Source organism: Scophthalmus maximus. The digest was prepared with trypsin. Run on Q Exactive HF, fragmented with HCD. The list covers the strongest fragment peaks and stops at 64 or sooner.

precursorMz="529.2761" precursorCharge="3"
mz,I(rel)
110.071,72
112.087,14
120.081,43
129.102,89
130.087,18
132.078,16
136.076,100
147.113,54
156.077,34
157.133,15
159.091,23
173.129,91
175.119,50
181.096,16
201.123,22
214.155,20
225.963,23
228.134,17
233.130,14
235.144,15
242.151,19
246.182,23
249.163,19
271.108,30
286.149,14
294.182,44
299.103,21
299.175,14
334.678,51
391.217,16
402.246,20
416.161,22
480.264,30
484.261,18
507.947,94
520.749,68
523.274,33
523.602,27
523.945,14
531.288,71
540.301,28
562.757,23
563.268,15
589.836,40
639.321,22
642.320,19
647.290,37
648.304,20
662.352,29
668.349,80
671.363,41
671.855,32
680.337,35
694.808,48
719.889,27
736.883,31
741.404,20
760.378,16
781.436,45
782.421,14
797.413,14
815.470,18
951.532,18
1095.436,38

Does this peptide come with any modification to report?
Yes, oxidation on M1.

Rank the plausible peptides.
* M[+15.9949]PYVQAVIHEVQR | near certain

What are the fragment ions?
175.119 y1+, 402.246 y3+, 531.288 y4+, 668.349 y5+, 334.678 y5++, 781.436 y6+, 391.217 y6++, 951.532 y8+, 540.301 y9++, 589.836 y10++, 671.363 y11++, 719.889 y12++, 480.264 y12+++, 642.320 b11++, 286.149 y2-NH3+, 662.352 y11-H2O++, 181.096 b2-CH4SO+, 507.947 prec-CH4SO+++, 523.274 prec-H2O+++, 523.602 prec-NH3+++, 110.071 immonium H, 112.087 immonium R-NH3, 136.076 immonium Y